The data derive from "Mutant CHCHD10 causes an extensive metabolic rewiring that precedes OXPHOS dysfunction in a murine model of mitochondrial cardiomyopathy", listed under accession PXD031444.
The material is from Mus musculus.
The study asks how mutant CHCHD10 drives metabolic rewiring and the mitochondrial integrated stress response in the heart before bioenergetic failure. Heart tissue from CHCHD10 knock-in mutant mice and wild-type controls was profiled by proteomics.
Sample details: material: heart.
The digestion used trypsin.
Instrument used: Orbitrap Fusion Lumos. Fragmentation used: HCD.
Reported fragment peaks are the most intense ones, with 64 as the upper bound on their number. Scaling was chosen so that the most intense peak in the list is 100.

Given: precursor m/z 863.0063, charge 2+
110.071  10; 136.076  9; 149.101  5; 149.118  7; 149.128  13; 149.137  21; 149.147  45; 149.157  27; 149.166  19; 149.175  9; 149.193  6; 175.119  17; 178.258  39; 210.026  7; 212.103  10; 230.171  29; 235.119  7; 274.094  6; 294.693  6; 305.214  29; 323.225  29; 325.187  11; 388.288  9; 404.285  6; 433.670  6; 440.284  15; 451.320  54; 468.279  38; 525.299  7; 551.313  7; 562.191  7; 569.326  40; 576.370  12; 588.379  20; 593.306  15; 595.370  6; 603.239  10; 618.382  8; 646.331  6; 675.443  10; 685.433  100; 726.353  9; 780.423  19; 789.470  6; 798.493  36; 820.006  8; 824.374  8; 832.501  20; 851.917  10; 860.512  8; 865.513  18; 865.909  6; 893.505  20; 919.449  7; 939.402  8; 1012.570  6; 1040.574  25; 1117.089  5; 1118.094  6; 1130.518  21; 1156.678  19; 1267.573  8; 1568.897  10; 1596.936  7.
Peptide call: (+304.21)-YTPNIFPHK(+304.21)
Chance of being right: 99%
Calculated mass: 1723.9907 Da; Intensity explained: 44%; Backbone bonds with an ion: 7 of 8; Protein match: Inorganic pyrophosphatase 2, mitochondrial (Ppa2, Q91VM9); Location: 123-131; Species: Mus musculus
Ion assignments: 110.071 (imm(H)), 136.076 (imm(Y)), 305.214 (cleaved tag), 325.187 (internal PNI), 440.284 (a_1), 451.320 (y_1), 468.279 (b_1), 551.313 (b_2-H2O), 569.326 (b_2), 588.379 (y_2), 685.433 (y_3), 780.423 (b_4), 832.501 (y_4), 865.513 (a_5), 893.505 (b_5), 1040.574 (b_6), 1156.678 (y_7)